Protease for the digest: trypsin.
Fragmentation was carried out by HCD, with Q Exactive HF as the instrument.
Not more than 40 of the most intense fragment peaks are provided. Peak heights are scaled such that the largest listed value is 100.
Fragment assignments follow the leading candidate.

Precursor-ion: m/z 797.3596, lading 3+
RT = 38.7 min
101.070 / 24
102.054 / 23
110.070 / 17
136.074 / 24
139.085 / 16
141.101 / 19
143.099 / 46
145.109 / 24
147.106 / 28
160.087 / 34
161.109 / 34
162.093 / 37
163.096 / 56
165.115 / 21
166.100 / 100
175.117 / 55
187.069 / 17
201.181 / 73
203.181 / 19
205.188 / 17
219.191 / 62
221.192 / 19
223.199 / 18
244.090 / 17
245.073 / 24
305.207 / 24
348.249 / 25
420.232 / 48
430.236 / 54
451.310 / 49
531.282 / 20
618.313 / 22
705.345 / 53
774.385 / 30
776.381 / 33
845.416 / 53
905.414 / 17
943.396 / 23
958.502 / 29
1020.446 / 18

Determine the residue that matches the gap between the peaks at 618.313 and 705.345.
The interval measures 87.032 and matches serine (S), residue mass 87.032.

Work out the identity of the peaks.
y1 +R 175.117
y4 +PTG 430.236
y5 +T 531.282
y6 +S 618.313
y7 +S 705.345
y8 +A 776.381
y9 +E 905.414
y10 +D 1020.446
b1 +(itraq8)-D 420.232
b6 943.396
b5-H3PO4 774.385
b6-H3PO4 845.416
b7-H3PO4 958.502
imm Q 101.070
imm E 102.054
whole tag 305.207

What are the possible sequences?
(itraq8)-DVS(ph)GEALQDADEASSTPTGR
Estimated confidence: 99%

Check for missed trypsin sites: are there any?
Missed sites: 0.